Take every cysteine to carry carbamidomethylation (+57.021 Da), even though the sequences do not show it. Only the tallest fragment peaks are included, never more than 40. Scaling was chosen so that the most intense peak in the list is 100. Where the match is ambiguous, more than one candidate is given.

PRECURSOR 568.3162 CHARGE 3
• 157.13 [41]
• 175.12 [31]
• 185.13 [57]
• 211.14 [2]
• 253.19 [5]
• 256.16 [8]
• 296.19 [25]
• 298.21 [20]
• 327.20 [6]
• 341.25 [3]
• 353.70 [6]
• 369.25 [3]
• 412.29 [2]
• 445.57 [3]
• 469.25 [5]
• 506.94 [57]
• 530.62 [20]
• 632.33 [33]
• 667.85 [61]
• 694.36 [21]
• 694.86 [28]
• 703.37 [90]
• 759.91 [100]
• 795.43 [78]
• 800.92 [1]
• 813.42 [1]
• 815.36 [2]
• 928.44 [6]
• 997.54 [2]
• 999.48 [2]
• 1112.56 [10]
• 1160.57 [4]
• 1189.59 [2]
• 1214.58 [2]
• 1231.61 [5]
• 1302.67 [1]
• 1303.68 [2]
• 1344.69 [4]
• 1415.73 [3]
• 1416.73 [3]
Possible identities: {"IALAAGQSREDFLRR": "99%"}
Modifications: none
Chemical formula: C73H123N25O22
Share of listed intensity explained: 93%
Bonds covered: 8 of 14
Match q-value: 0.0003
From protein: Probable M18 family aminopeptidase 2 (apeB, I7FLC6)
Protein positions: 278-292
Precursor neutral mass: 1701.927 Da
Order not shown by the fragments: G6-E10, F12-R14
Fragment ions: a2 at 157.13, y1 at 175.12, b2 at 185.13, ALA internal at 256.16, y4^2+ at 296.19, b3 at 298.21, ALAA internal at 327.20, a4 at 341.25, y5^2+ at 353.70, b4 at 369.25, y12^3+ at 469.25, y13^3+ at 506.94, y14^3+ at 530.62, y10^2+ at 632.33, y11^2+ at 667.85, y12-H2O^2+ at 694.36, y12-NH3^2+ at 694.86, y12^2+ at 703.37, y13^2+ at 759.91, y14^2+ at 795.43, b10 at 997.54, b11 at 1112.56, y9-NH3 at 1189.59

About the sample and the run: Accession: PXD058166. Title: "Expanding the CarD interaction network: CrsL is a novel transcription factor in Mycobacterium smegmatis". The material is from Mycolicibacterium smegmatis. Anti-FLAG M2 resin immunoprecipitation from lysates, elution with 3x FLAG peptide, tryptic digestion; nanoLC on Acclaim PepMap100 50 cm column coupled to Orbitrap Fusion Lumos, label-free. Sample conditions: material: cells; genotype: ApeB-FLAG; treatment: anhydrotetracycline induction; dose: 10 ng/mL anhydrotetracycline; time: exponential phase (6 h); medium: Middlebrook 7H9 with 0.2% glycerol and 0.05% Tween 80; extract: anti-FLAG immunoprecipitation eluate. Digestion protease: trypsin. Data were collected with HCD fragmentation on Orbitrap Fusion Lumos.